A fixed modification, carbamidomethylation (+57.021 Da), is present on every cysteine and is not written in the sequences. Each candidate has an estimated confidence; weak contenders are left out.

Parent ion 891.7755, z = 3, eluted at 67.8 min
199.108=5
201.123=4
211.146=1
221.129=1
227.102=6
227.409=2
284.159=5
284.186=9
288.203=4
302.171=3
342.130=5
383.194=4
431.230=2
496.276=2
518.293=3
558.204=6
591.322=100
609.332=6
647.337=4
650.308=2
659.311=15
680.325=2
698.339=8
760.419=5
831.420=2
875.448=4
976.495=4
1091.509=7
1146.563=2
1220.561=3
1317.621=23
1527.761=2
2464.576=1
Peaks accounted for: 288.203 is y2 +LR, 518.293 is y4 +TE, 647.337 is y5 +E, 760.419 is y6 +I, 875.448 is y7 +D, 976.495 is y8 +T, 1091.509 is y9 +D, 1220.561 is y10 +E, 1317.621 is y11 +P, 659.311 is y11++, 1527.761 is y13 +PL, 201.123 is b2 +SI, 302.171 is b3 +T, 831.420 is b8, 1146.563 is b11 +ISD, 650.308 is y11-H2O++, 284.159 is b3-H2O, 431.230 is b4-H2O, 342.130 is internal-PED, 383.194 is internal-PLGD, 496.276 is internal-PLGDI, 558.204 is internal-PEDTD
ID: SITFPLGDISDPLPEDTDIETELR (confidence 0.99)
Mods: none
Intensity explained: 44%
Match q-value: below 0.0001
Precursor neutral mass: 2672.305 Da

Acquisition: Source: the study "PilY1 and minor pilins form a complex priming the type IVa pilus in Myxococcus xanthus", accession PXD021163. Material from Myxococcus xanthus DK 1622 was analysed. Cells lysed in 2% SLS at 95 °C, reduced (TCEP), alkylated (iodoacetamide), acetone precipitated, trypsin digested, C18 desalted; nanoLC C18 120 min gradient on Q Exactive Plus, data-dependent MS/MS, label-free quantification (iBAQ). Recorded for this sample: strain: DK1622 derivative. Proteolysis: trypsin.